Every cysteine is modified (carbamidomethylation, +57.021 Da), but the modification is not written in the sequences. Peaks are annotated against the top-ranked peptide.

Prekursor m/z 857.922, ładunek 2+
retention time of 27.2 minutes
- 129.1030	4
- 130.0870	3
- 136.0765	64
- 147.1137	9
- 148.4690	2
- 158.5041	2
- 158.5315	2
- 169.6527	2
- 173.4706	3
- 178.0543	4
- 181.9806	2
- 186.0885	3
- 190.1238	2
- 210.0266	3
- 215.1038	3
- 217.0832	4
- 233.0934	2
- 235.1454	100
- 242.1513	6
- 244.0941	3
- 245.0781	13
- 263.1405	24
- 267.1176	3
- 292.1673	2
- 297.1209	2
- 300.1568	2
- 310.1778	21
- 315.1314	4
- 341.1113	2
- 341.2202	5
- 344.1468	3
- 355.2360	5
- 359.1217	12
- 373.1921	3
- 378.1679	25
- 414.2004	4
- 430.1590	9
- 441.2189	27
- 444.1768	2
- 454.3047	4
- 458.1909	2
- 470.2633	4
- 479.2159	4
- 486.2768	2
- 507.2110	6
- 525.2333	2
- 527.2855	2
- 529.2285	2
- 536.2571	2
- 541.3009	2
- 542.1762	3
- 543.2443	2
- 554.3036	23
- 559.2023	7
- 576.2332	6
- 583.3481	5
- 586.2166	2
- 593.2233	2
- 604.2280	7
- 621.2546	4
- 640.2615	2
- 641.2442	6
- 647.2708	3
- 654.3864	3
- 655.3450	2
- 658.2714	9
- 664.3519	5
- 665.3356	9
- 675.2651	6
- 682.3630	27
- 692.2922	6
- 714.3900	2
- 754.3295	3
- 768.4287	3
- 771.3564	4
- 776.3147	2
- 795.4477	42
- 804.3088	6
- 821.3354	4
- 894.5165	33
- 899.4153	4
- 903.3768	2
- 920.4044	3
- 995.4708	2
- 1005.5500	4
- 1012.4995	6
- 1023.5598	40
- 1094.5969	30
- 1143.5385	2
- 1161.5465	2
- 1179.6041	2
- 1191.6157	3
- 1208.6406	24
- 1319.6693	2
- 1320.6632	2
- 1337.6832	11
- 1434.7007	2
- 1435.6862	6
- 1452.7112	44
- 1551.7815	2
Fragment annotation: 129.10 y1-H2O | 130.09 y1-NH3 | 136.08 imm Y | 147.11 y1 | 186.09 int. NA | 215.10 int. VD | 217.08 int. DE-CO | 235.15 a2 | 242.15 int. IQ | 244.09 int. EN | 245.08 int. DE | 263.14 b2 | 292.17 y2-H2O | 297.12 int. ENA-H2O | 300.16 int. AEV | 310.18 y2 | 315.13 int. ENA | 341.11 int. DEN-H2O | 341.22 int. VIQ | 344.15 int. VDE | 355.24 int. IQI | 359.12 int. DEN | 373.19 int. QIM | 378.17 b3 | 414.20 int. NAEV | 430.16 int. DENA | 441.22 y3 | 444.18 int. ENAE | 454.30 int. VIQI | 458.19 int. VDEN | 470.26 int. EVIQ | 479.22 a4 | 486.28 int. IQIM | 507.21 b4 | 536.26 int. QIMY | 554.30 y4 | 604.23 b5-NH3 | 621.25 b5 | 665.34 y5-NH3 | 675.27 b6-NH3 | 682.36 y5 | 692.29 b6 | 795.45 y6 | 804.31 b7-NH3 | 821.34 b7 | 894.52 y7 | 903.38 b8-NH3 | 920.40 b8 | 1005.55 y8-H2O | 1023.56 y8 | 1094.60 y9 | 1143.54 b10-H2O | 1161.55 b10 | 1191.62 y10-NH3 | 1208.64 y10 | 1319.67 y11-H2O | 1320.66 y11-NH3 | 1337.68 y11 | 1434.70 y12-H2O | 1435.69 y12-NH3 | 1452.71 y12 | 1551.78 y13
Candidate: YVDENAEVIQIMYK (prob. 0.99)
Modifications: none
Neutral mass: 1713.829 Da
Residues the ladder does not order: none

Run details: organism=Candidatus Kuenenia stuttgartensis. Cell extract of the anammox bacterium Kuenenia stuttgartiensis strain CSTR1 was separated by size exclusion chromatography into 0.5 mL fractions. Each fraction and the crude extract were analysed by shotgun proteomics to map protein elution profiles. Conditions of this sample: run type: fraction series; strain: CSTR1; material: cell extract; extract: size exclusion fraction F18 (0.5 mL); fraction: F18. Proteins were digested with trypsin. The spectra come from Orbitrap Fusion, and fragmentation was by HCD.